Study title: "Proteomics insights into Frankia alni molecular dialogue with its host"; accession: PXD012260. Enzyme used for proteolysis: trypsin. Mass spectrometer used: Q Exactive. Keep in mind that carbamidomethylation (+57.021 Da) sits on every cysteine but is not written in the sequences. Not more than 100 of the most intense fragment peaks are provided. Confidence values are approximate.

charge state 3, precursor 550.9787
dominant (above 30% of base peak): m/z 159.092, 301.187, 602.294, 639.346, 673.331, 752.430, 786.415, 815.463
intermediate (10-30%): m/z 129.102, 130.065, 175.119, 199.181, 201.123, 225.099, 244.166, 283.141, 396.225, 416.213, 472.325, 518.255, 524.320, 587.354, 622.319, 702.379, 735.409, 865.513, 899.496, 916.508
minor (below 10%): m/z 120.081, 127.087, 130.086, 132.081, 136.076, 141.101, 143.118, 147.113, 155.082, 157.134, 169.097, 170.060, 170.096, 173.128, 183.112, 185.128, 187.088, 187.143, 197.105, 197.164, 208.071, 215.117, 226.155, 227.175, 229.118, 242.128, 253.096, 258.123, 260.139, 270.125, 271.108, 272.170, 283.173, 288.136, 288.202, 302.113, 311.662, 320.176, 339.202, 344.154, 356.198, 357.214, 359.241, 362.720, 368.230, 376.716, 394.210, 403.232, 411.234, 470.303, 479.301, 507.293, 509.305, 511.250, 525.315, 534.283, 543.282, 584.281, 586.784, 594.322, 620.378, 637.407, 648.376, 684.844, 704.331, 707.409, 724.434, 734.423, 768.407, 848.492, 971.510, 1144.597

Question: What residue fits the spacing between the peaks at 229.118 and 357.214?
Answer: The separation is 128.096, consistent with lysine (K) at residue mass 128.095.

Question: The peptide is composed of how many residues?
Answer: A total of 15 residues.

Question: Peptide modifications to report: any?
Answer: Nope.

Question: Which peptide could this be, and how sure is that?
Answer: DLKPANILLAWDGPK
Est. probability: 0.99

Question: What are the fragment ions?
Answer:
| m/z | ion |
|---|---|
| 786.415 | y7 |
| 301.187 | y3 |
| 673.331 | y6 |
| 639.346 | b6 |
| 752.430 | b7 |
| 159.092 | immonium W |
| 602.294 | y5 |
| 129.102 | y1-H2O |
| 416.213 | y4 |
| 622.319 | b6-NH3 |
| 899.496 | y8 |
| 396.225 | internal PANI |
| 201.123 | a2 |
| 244.166 | y2 |
| 283.141 | internal PAN |
| 735.409 | b7-NH3 |
| 865.513 | b8 |
| 199.181 | internal IL-CO |
| 734.423 | b7-H2O |
| 320.176 | b6^2+ |
| 226.155 | y2-H2O |
| 157.134 | internal LA-CO |
| 147.113 | y1 |
| 229.118 | b2 |
| 155.082 | internal GP |
| 185.128 | internal LA |
| 509.305 | internal PANIL |
| 411.234 | internal KPAN |
| 768.407 | y7-H2O |
| 507.293 | b5-H2O |
| 584.281 | y5-H2O |
| 357.214 | b3 |
| 127.087 | internal GP-CO |
| 724.434 | a7 |
| 227.175 | internal IL |
| 848.492 | b8-NH3 |
| 311.662 | b6-NH3^2+ |
| 169.097 | internal PA |
| 339.202 | b3-H2O |
| 130.086 | y1-NH3 |
| 376.716 | b7^2+ |
| 141.101 | internal PA-CO |
| 302.113 | internal WD |
| 258.123 | internal AW |
Probable second peptide in the scan: WTLDDLALR (2+), giving y1 175.119, b2 288.136, y2 288.202, y3 359.241, y4 472.325, y5 587.354, y6 702.379, y7 815.463, y8 916.508